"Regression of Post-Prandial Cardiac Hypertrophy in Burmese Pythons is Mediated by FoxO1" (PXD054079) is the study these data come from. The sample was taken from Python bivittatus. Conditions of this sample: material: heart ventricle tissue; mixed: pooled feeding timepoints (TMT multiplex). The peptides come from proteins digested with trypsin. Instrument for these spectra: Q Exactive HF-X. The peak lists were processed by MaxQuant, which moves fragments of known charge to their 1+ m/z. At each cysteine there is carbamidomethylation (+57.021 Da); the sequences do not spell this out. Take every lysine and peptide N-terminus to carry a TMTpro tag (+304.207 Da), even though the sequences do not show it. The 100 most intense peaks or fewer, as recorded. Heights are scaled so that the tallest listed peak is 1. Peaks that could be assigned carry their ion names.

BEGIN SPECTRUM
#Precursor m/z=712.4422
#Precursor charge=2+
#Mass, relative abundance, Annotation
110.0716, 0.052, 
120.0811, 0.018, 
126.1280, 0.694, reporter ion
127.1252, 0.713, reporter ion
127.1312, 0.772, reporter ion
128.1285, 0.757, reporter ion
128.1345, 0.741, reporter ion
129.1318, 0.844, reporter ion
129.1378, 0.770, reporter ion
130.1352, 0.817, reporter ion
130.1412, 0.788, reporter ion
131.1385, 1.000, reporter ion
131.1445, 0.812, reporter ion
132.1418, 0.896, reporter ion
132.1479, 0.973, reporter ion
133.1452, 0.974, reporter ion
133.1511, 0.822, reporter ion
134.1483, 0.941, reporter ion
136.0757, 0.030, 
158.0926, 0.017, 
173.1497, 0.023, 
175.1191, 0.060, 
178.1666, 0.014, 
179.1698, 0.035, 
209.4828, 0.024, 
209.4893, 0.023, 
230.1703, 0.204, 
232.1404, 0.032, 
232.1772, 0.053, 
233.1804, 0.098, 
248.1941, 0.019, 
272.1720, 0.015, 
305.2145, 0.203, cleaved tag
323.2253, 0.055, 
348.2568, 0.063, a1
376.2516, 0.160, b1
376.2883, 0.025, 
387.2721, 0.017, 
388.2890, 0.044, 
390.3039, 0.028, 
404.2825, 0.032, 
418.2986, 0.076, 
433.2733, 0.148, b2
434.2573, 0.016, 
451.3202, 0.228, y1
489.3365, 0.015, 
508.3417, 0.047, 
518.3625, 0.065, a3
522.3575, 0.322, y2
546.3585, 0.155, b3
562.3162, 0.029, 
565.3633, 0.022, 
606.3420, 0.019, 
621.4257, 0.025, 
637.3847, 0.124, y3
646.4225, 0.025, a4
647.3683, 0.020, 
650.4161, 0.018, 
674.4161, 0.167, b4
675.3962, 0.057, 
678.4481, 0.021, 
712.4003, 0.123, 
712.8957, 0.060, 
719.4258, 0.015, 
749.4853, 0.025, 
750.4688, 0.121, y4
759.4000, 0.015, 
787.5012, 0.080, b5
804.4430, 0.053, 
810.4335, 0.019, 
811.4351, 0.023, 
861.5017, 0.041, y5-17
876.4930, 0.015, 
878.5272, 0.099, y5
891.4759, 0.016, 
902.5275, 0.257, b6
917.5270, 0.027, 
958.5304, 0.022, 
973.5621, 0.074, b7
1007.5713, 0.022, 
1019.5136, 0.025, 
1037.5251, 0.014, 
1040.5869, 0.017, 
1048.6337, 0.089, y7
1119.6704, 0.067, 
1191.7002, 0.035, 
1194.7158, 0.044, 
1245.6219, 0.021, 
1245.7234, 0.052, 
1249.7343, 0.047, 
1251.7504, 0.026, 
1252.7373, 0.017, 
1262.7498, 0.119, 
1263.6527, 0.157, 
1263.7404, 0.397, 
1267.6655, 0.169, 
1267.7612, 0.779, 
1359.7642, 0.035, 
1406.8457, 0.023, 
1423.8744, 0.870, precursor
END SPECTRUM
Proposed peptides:
1. AGIQLDAK, probability 99%
PTMs: only the fixed ones
Calculated monoisotopic mass: 1422.8692 Da
Precursor error: +0.5 ppm
Matched intensity: 82%
Bond coverage: 7 of 7
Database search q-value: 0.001
Organism: Python bivittatus
Stretches of unproven order: none